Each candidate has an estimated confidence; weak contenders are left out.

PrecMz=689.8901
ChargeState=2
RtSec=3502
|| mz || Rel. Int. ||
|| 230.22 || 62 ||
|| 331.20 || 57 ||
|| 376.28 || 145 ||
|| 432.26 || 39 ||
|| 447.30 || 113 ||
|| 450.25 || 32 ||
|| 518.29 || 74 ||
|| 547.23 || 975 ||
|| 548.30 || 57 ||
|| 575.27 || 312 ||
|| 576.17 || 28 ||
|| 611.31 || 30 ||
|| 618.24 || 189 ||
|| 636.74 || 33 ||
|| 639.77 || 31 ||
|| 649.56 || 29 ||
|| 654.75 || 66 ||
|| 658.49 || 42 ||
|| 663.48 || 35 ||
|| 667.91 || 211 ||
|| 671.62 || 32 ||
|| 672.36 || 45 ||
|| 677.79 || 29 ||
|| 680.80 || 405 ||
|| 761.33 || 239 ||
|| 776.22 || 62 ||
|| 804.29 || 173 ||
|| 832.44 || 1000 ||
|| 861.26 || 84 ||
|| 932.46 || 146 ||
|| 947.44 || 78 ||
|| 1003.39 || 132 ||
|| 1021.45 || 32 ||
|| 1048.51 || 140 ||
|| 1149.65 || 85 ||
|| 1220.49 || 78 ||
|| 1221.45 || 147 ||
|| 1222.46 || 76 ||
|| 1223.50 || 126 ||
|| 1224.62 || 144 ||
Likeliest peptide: [TMT6plex]-TTDAWGAAK[TMT6plex] - 0.99
Modifications: a TMT 6/10/11-plex tag on the N-terminus and a TMT 6/10/11-plex tag on K9
Bond coverage: 8 of 8
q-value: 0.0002
From protein: Epsin-2 (Epn2, Q8CHU3)
Species: Mus musculus
Stretches of unproven order: none
Fragment assignments: 331.20 = b1, 376.28 = y1, 432.26 = b2, 447.30 = y2, 518.29 = y3, 547.23 = b3, 548.30 = b3+i, 575.27 = y4, 576.17 = y4+i, 618.24 = b4, 680.80 = parent-18^2, 761.33 = y5, 804.29 = b5, 832.44 = y6, 861.26 = b6, 932.46 = b7, 947.44 = y7, 1003.39 = b8, 1048.51 = y8

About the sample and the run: Source species: Mus musculus. enzyme=trypsin. Fragment ions were generated by CID. Low-resolution MS/MS; allow 0.5 m/z on fragment masses.